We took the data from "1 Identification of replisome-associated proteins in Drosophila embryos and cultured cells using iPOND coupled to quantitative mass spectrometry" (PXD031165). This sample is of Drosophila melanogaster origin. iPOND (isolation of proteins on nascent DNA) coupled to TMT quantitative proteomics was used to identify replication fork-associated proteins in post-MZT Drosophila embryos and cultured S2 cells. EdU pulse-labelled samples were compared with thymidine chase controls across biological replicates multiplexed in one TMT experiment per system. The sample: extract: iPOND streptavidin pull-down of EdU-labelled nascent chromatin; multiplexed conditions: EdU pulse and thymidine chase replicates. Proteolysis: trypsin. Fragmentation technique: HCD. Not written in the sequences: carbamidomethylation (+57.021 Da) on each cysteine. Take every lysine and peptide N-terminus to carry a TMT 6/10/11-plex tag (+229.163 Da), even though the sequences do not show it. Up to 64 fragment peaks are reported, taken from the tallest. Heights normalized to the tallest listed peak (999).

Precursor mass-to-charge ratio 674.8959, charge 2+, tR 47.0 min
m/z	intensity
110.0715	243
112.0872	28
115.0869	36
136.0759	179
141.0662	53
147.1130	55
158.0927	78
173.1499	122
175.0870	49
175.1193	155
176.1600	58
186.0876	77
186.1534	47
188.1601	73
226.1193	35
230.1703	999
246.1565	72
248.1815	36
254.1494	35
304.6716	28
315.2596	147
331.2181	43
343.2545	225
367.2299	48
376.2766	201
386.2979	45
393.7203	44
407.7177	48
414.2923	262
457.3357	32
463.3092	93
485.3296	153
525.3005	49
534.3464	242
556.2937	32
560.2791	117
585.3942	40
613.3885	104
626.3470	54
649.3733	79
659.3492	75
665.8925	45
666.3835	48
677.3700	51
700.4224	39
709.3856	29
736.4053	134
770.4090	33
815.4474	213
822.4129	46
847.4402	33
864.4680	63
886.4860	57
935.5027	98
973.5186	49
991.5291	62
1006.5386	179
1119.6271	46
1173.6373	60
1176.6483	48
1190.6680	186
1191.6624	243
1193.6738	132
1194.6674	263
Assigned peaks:
| m/z | ion |
|---|---|
| 376.28 | y1 |
| 463.31 | y2 |
| 534.35 | y3 |
| 649.37 | y4 |
| 736.41 | y5 |
| 864.47 | y6 |
| 935.50 | y7 |
| 1006.54 | y8 |
| 343.25 | b1 |
| 414.29 | b2 |
| 485.33 | b3 |
| 613.39 | b4 |
| 700.42 | b5 |
| 815.45 | b6 |
| 886.49 | b7 |
| 973.52 | b8 |
| 847.44 | y6-NH3 |
| 315.26 | a1 |
| 386.30 | a2 |
| 457.34 | a3 |
| 585.39 | a4 |
| 665.89 | precursor-H2O 2+ |
| 666.38 | precursor-NH3 2+ |
| 230.17 | tag ion |
First choice: LAAQSDASK (firm, 99%)
Modifications: only the fixed ones
Molecular formula: C52[13C]8H103N13[15N]2O19
Calculated mass: 1347.7764 Da
Mass error: +0.6 ppm
Matched intensity: 53%
Cleavages seen: 8 of 8
Residues whose order the peaks leave open: none